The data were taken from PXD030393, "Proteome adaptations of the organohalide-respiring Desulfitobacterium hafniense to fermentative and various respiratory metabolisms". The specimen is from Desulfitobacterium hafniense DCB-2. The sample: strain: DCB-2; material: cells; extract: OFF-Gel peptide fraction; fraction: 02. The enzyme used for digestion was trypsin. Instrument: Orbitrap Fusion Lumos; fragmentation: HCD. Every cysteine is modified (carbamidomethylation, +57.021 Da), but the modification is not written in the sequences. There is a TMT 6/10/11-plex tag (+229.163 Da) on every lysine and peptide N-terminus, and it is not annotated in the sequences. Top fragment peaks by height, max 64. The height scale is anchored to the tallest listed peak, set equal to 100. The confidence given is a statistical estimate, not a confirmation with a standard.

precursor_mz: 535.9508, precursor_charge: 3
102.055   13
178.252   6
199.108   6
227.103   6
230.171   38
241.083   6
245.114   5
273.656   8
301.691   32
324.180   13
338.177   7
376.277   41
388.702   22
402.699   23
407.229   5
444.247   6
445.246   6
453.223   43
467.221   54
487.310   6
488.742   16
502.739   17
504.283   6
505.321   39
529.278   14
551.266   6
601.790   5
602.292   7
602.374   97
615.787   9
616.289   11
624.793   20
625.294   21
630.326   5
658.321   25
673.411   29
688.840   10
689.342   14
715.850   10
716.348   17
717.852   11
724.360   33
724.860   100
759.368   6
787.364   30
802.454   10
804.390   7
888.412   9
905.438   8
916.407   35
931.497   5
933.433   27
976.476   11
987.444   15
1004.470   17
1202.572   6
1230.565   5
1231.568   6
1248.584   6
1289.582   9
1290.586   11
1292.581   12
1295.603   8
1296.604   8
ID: CREEEAPEK (confidence 99%)
PTMs: only the fixed ones | Formula: C61[13C]8H114N16[15N]2O23S | Calculated mass: 1604.8234 Da | Mass error: +4.5 ppm | Share of listed intensity explained: 59% | Bond coverage: 7 of 8 | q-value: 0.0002 | Protein: 2-succinylbenzoate--CoA ligase (menE, B8FTZ1) | Protein positions: 120-128 | Precursor neutral mass: 1604.831 Da
Peaks accounted for: immonium E at 102.055, internal PE-28 at 199.108, internal PE at 227.103, whole tag at 230.171, b2^2 at 273.656, y3^2 at 301.691, b3^2 at 338.177, y1 at 376.277, b4^2 at 402.699, b5^2 at 467.221, y2-18 at 487.310, b6^2 at 502.739, y2 at 505.321, b2-17 at 529.278, b7^2 at 551.266, y3 at 602.374, b8^2 at 615.787, b8^2 M+1 at 616.289, b3-17 at 658.321, y4 at 673.411, b4-17 at 787.364, y5 at 802.454, b4 at 804.390, a5 at 905.438, b5-17 at 916.407, y6 at 931.497, b5 at 933.433, a6 at 976.476, b6-17 at 987.444, b6 at 1004.470, a8 at 1202.572, b8 at 1230.565, b8 M+1 at 1231.568